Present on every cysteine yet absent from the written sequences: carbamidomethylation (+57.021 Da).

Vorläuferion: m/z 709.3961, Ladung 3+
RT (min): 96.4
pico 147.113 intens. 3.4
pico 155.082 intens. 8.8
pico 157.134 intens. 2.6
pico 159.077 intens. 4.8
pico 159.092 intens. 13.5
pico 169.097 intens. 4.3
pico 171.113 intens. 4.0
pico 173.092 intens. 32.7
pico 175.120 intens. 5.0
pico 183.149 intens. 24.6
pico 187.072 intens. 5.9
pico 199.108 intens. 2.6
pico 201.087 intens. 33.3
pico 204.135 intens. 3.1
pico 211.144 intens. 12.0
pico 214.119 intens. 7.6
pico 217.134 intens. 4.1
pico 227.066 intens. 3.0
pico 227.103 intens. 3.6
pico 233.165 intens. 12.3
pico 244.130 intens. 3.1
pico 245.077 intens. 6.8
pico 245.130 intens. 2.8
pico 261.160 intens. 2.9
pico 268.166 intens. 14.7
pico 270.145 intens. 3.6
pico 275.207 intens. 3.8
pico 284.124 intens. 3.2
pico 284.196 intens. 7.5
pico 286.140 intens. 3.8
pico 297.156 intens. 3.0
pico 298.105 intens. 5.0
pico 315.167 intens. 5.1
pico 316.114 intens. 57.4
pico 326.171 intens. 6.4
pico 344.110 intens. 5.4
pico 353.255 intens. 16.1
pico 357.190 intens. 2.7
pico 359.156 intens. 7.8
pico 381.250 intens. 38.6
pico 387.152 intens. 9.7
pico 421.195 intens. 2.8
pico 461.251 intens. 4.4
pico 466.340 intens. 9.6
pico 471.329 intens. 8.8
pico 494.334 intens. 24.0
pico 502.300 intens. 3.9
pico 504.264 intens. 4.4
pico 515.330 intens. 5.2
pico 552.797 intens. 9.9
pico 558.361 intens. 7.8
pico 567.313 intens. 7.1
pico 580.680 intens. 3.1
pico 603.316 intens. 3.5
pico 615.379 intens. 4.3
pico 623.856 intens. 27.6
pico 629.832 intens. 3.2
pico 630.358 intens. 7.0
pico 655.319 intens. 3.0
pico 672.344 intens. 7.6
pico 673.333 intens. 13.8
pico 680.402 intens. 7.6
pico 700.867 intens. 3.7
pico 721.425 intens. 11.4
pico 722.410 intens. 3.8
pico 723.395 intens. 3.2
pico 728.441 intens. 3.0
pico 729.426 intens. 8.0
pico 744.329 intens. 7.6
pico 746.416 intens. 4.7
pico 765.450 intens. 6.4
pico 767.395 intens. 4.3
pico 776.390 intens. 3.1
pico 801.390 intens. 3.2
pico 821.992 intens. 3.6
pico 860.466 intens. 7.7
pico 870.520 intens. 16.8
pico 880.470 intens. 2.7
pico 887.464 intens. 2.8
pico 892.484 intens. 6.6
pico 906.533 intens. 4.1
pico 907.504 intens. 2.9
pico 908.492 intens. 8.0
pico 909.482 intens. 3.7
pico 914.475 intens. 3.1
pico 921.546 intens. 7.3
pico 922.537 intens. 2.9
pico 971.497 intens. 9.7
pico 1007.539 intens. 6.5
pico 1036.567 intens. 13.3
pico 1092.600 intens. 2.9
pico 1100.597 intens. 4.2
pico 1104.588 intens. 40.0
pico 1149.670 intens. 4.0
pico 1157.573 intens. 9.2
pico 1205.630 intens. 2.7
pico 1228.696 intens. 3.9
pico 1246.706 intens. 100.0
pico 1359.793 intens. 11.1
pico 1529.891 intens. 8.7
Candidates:
1. AEDAPIGLIPIDSLYSPVKK	99%
PTMs: none | Chemical formula: C98H160N22O30 | Precursor mass error: -0.3 ppm | Order not shown by the fragments: A1-E2, G7-L8, P10-I11, S13-L14, P17-V18
Identified fragments: 147.113 = y1; 159.077 = internal DA-CO; 169.097 = internal AP; 171.113 = internal IG; 173.092 = a2; 183.149 = internal PI-CO; 187.072 = internal DA; 201.087 = b2; 211.144 = internal PI; 227.066 = internal ED-H2O; 245.077 = internal ED; 268.166 = internal PIG; 275.207 = y2; 284.124 = internal DAP; 284.196 = internal IGL; 298.105 = b3-H2O; 316.114 = b3; 326.171 = internal PID; 359.156 = a4; 381.250 = internal PIGL; 387.152 = b4; 471.329 = y4; 494.334 = internal PIGLI; 558.361 = y5; 623.856 = y11^2; 680.402 = y12^2; 721.425 = y6; 765.450 = y14^2; 767.395 = b8; 821.992 = y15^2; 870.520 = y16^2; 880.470 = b9; 921.546 = y8; 1036.567 = y9; 1228.696 = y11-H2O; 1246.706 = y11; 1359.793 = y12; 1529.891 = y14
Likely also present: SQEHVYPPVSLYVDGILGR/3 at m/z 710.37, with 175.120 = y1; 515.330 = y5; 630.358 = y6; 729.426 = y7; 744.329 = b6; 892.484 = y8; 1092.600 = y10

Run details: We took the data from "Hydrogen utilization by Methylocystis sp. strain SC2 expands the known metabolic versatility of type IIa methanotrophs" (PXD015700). The sample analysed here came from Methylocystis hydrogenophila. The study tests whether the type IIa methanotroph Methylocystis sp. strain SC2 can use hydrogen together with methane to raise biomass and protein yield. Cultures were grown at different CH4/O2 ratios with or without added H2, and their proteomes were compared by label-free proteomics. Sample details: strain: SC2; material: cells. Proteolysis: trypsin. Note that the instrument was Q Exactive.